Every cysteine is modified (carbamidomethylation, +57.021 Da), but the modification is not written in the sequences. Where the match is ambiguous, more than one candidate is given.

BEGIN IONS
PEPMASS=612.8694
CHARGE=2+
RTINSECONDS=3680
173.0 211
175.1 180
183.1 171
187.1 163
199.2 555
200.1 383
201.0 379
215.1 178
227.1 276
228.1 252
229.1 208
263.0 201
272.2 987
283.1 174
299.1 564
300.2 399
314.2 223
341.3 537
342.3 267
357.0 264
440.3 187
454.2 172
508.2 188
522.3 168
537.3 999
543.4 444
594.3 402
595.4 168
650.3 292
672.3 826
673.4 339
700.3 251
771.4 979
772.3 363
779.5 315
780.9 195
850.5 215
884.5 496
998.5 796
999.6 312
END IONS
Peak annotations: 175.1 -> y1 +R, 543.4 -> y5, 272.2 -> y5 2+, 672.3 -> y6 +E, 771.4 -> y7 +V, 884.5 -> y8 +L, 998.5 -> y9 +N, 227.1 -> b2 +IL, 341.3 -> b3 +N, 454.2 -> b4 +L, 199.2 -> a2, 673.4 -> y6 isotope, 772.3 -> y7 isotope, 999.6 -> y9 isotope
Possible peptides:
1. ILNLVEGTPIR (99%)
Molecular formula: C55H97N15O16
Theoretical neutral mass: 1223.7238 Da
Precursor mass error: +0.4 ppm
Bond coverage: 6 of 10
Observed mass: 1223.724 Da
Peptide ends: one end was not made by the enzyme

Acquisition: Proteins were proteolysed with trypsin. Fragmentation was carried out by HCD, with Orbitrap Fusion as the instrument. Low-resolution MS/MS; allow 0.5 m/z on fragment masses.